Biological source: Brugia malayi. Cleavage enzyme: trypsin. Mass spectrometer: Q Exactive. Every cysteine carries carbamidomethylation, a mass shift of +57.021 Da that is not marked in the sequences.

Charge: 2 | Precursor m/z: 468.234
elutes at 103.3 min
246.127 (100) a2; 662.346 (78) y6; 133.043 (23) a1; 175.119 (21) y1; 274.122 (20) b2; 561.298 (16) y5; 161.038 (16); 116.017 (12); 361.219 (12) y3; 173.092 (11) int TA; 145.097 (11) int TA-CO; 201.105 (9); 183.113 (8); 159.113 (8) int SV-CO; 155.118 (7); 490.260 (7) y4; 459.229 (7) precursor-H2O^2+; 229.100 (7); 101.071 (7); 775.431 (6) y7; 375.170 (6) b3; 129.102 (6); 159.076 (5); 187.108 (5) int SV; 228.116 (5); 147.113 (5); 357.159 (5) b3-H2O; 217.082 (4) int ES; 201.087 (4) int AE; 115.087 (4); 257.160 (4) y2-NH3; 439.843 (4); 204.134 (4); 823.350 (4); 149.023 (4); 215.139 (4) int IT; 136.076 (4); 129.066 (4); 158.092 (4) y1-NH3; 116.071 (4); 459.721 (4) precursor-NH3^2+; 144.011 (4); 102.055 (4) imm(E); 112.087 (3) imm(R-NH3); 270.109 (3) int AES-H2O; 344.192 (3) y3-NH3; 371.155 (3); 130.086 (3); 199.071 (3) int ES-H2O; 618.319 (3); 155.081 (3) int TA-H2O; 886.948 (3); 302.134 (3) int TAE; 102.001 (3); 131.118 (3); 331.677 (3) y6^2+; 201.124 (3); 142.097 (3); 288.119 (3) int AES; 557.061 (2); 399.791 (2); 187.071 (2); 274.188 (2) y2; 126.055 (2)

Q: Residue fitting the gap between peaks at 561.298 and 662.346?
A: That is a gap of 101.048, so it matches threonine (T) (residue mass 101.048).

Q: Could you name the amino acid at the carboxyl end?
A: That is arginine (R).

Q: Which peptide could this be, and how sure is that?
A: CITAESVR, 99%

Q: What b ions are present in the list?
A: b2 and b3.

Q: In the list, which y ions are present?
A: y1, y2, y3, y4, y5, y6 and y7.